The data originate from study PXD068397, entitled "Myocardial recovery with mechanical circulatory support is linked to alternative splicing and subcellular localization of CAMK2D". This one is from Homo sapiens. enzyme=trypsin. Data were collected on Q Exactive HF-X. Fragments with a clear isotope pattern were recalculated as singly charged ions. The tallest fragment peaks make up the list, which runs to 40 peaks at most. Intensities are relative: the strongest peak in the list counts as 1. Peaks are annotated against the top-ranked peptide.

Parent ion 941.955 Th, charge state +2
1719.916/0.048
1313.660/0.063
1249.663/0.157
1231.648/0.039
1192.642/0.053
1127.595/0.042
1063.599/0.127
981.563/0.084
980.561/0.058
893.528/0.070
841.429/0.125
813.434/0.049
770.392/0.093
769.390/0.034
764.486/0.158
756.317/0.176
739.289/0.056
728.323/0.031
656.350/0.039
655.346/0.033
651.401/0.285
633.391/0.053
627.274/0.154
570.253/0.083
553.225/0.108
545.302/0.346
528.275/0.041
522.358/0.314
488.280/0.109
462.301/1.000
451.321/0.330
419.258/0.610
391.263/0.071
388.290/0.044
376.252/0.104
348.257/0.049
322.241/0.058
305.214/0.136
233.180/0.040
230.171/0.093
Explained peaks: 451.321 y1 +K[+304.2071]; 522.358 y2 +A; 651.401 y3 +E; 764.486 y4 +I; 893.528 y5 +E; 980.561 y6 +S; 1127.595 y7 +M[+15.9949]; 1313.660 y9 +GE; 419.258 b1 +[+304.2071]-N; 570.253 b2 +C[+47.9847]; 627.274 b3 +G; 756.317 b4 +E; 633.391 y3-H2O; 1063.599 y7-CH4SO; 1192.642 y8-CH4SO; 1249.663 y9-CH4SO; 553.225 b2-NH3; 739.289 b4-NH3; 391.263 a1; 728.323 a4; 305.214 whole tag
Suggested sequence: [+304.2071]-NC[+47.9847]GEM[+15.9949]SEIEAK[+304.2071]
Est. probability: 0.90
Elemental formula: C63[13C]14H129N15[15N]4O30S2 | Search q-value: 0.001 | Taxon: Homo sapiens | Neutral mass: 1881.895 Da | Stretches of unproven order: none